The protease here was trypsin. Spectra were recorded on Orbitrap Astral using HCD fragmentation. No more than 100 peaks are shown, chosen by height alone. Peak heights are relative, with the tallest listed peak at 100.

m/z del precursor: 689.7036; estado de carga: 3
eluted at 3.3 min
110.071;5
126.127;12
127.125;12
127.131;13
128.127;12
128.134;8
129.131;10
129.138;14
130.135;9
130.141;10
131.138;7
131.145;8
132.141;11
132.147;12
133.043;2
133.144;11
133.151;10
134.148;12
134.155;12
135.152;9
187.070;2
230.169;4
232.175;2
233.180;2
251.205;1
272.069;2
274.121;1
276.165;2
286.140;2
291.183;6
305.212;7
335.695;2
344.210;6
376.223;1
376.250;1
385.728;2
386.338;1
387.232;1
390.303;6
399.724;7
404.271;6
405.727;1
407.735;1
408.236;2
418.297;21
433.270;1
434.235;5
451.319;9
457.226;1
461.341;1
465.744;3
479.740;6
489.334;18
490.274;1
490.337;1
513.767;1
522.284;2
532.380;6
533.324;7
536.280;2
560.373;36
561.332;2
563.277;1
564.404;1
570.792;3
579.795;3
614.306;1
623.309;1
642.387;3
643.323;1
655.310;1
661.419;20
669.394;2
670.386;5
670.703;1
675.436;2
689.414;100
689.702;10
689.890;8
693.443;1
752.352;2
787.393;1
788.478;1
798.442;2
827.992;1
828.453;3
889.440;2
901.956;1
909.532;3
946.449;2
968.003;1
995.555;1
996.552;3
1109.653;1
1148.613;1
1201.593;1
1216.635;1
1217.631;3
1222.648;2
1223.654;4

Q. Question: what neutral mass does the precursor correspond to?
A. Applying (m/z − 1.00728) × 3 yields 2066.089 Da.

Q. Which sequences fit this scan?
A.
  (tmtpro)-VEHQC(cam)LSSEELK(tmtpro), confident

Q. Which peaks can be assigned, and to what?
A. 110.071 imm(H), 126.127 reporter ion, 127.125 reporter ion, 127.131 reporter ion, 128.127 reporter ion, 128.134 reporter ion, 129.131 reporter ion, 129.138 reporter ion, 130.135 reporter ion, 130.141 reporter ion, 131.138 reporter ion, 131.145 reporter ion, 132.141 reporter ion, 132.147 reporter ion, 133.043 imm(C(cam)), 133.144 reporter ion, 133.151 reporter ion, 134.148 reporter ion, 134.155 reporter ion, 135.152 reporter ion, 305.212 intact tag, 335.695 b3++, 399.724 b4++, 451.319 y1, 479.740 b5++, 490.274 y6-NH3++, 533.324 b2, 536.280 b6++, 564.404 y2, 570.792 b7-H2O++, 579.795 b7++, 614.306 b8-H2O++, 623.309 b8++, 642.387 a3, 670.386 b3, 675.436 y3-H2O, 689.702 prec+++, 693.443 y3, 752.352 b10++, 798.442 b4, 909.532 y5, 996.552 y6, 1109.653 y7

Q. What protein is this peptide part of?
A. Peroxisomal sarcosine oxidase (PIPOX, Q9P0Z9), residues 115 to 126.

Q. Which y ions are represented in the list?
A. y1, y2, y3, y5, y6 and y7.

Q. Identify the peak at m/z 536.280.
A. That's b6++ at m/z 536.280, in other words the first 6 residues (VEHQCL), charge 2+.